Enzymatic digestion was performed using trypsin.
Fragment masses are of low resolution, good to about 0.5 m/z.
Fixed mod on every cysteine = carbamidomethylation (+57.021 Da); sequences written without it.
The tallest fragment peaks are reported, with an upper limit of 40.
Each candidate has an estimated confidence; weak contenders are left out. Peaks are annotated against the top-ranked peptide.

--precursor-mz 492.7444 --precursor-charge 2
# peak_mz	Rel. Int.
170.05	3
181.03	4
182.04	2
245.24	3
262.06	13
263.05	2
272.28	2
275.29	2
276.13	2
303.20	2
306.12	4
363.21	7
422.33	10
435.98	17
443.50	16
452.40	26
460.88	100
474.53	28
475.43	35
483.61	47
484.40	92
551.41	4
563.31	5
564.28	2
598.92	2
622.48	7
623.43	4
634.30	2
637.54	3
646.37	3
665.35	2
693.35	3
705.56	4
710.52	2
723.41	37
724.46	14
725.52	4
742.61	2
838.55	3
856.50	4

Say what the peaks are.
245.24 is b2-17; 262.06 is b2; 275.29 is y2; 363.21 is b3; 422.33 is y3; 435.98 is y7^2; 483.61 is p-18^2; 551.41 is y4; 563.31 is b5; 564.28 is b5 13C; 622.48 is y5; 623.43 is y5 13C; 693.35 is b6-17; 705.56 is y6-18; 723.41 is y6; 724.46 is y6 13C; 838.55 is b7

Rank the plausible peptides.
* NM[Oxidation]TAEFKK - confident

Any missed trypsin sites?
The peptide has 1, after K7.